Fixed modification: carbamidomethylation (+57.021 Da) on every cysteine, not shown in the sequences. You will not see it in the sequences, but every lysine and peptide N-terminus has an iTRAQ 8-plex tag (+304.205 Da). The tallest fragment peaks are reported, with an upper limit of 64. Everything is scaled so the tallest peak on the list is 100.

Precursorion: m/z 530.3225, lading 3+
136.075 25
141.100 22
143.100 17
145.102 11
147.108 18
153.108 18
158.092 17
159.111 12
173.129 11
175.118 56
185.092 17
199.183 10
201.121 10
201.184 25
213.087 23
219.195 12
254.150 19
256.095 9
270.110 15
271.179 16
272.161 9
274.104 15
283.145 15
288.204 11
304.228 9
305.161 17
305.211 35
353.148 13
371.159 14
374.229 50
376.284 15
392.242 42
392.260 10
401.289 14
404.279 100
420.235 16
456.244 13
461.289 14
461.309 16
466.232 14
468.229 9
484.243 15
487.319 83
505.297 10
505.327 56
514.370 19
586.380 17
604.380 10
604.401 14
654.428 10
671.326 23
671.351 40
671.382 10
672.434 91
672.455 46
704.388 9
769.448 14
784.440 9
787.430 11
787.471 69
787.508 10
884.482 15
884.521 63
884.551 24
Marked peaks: 175.118 y1+, 288.204 y2+, 401.289 y3+, 514.370 y4+, 672.434 y6+, 787.471 y7+, 884.521 y8+, 404.279 b1+, 505.327 b2+, 604.401 b3+, 158.092 y1-NH3+, 271.179 y2-NH3+, 654.428 y6-H2O+, 769.448 y7-H2O+, 487.319 b2-H2O+, 586.380 b3-H2O+, 376.284 a1+, 173.129 internal TV-CO, 185.092 internal PD-CO, 201.121 internal TV, 213.087 internal PD, 254.150 internal GTL-H2O, 256.095 internal DGT-H2O, 270.110 internal PDG, 272.161 internal GTL, 274.104 internal DGT, 371.159 internal TPDG, 484.243 internal PDGTL, 305.211 whole tag
Leading candidate: VTVTPDGTLIIR (99%)
PTMs: only the fixed ones; Intensity explained: 58%; Cleavages seen: 10 of 11; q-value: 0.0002; Measured neutral mass: 1587.946 Da; Residues whose order the peaks leave open: G7-T8

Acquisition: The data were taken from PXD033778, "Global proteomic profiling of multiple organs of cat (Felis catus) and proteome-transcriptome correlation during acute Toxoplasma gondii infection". Sample organism: Felis catus. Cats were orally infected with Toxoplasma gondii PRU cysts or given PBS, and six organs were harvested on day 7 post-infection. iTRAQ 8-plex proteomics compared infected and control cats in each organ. Experimental condition: time: 7 days post-infection. The proteins had been digested by trypsin. Tandem mass spectra were obtained on TripleTOF 5600.